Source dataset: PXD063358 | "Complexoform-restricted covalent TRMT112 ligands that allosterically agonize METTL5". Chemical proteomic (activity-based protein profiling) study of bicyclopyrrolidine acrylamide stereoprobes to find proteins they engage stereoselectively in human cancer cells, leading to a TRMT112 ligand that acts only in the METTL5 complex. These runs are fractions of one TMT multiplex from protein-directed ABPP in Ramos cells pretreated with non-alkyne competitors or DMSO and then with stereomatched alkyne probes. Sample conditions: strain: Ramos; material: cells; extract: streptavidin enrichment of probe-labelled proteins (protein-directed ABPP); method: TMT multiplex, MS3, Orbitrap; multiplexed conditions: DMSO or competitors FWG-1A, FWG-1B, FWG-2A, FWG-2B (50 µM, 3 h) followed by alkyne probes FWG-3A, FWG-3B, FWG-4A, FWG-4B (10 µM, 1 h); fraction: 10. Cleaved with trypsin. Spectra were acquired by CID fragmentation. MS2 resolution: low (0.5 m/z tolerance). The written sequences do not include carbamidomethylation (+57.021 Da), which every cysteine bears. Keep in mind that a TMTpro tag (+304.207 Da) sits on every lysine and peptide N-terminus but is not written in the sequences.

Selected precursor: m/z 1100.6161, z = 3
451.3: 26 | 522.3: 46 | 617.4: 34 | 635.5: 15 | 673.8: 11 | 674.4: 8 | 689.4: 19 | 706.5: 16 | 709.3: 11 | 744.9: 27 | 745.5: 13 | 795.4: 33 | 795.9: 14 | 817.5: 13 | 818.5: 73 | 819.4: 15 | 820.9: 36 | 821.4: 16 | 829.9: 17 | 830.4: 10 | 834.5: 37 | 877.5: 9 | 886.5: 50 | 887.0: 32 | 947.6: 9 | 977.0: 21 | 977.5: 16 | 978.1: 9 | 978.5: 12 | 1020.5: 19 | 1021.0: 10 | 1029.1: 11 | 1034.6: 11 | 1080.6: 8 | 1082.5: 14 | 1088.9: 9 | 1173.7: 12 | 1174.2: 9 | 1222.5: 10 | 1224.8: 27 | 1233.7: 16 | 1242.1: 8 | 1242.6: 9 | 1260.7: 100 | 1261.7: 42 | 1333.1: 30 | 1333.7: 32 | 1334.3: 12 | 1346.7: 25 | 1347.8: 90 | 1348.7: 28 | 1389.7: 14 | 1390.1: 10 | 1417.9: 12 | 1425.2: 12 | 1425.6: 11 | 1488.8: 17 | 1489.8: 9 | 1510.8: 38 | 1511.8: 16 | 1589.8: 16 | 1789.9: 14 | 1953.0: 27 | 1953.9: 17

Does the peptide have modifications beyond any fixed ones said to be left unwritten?
No modifications to list.

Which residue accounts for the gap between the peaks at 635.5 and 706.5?
Spacing 71.0 -> alanine (A), residue mass 71.0.

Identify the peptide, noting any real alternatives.
VSVVEPGNFIAATSLYSPESIQAIAK, probability 0.99

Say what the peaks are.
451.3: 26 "y(1)" | 522.3: 46 "y(2)" | 617.4: 34 "y(3)-18" | 635.5: 15 "y(3)" | 673.8: 11 "unknown" | 674.4: 8 "unknown" | 689.4: 19 "b(4)" | 706.5: 16 "y(4)" | 709.3: 11 "b(11)(2+)" | 744.9: 27 "b(12)(2+)" | 745.5: 13 "unknown" | 795.4: 33 "b(13)(2+)" | 795.9: 14 "unknown" | 817.5: 13 "y(5)-17" | 818.5: 73 "b(5)" | 819.4: 15 "b(5) isotope" | 820.9: 36 "unknown" | 821.4: 16 "unknown" | 829.9: 17 "b(14)-18(2+)" | 830.4: 10 "unknown" | 834.5: 37 "y(5)" | 877.5: 9 "unknown" | 886.5: 50 "b(15)-18(2+)" | 887.0: 32 "unknown" | 947.6: 9 "y(6)" | 977.0: 21 "b(16)(2+)" | 977.5: 16 "unknown" | 978.1: 9 "unknown" | 978.5: 12 "unknown" | 1020.5: 19 "b(17)(2+)" | 1021.0: 10 "unknown" | 1029.1: 11 "unknown" | 1034.6: 11 "y(7)" | 1080.6: 8 "unknown" | 1082.5: 14 "unknown" | 1088.9: 9 "unknown" | 1173.7: 12 "unknown" | 1174.2: 9 "unknown" | 1222.5: 10 "unknown" | 1224.8: 27 "b(21)-18(2+)" | 1233.7: 16 "b(9) or b(21)(2+)" | 1242.1: 8 "y(21)(2+)" | 1242.6: 9 "unknown" | 1260.7: 100 "y(9)" | 1261.7: 42 "y(9) isotope" | 1333.1: 30 "unknown" | 1333.7: 32 "b(23)(2+)" | 1334.3: 12 "unknown" | 1346.7: 25 "b(10)" | 1347.8: 90 "y(10)" | 1348.7: 28 "y(10) isotope" | 1389.7: 14 "unknown" | 1390.1: 10 "b(24)(2+)" | 1417.9: 12 "b(11)" | 1425.2: 12 "b(25)(2+)" | 1425.6: 11 "unknown" | 1488.8: 17 "b(12)" | 1489.8: 9 "b(12) isotope" | 1510.8: 38 "y(11)" | 1511.8: 16 "y(11) isotope" | 1589.8: 16 "b(13)" | 1789.9: 14 "b(15)" | 1953.0: 27 "b(16)" | 1953.9: 17 "unknown"

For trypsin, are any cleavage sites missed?
Zero missed sites.

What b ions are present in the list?
b4, b5, b10, b11, b12, b13, b15, b16, b17, b23, b24 and b25.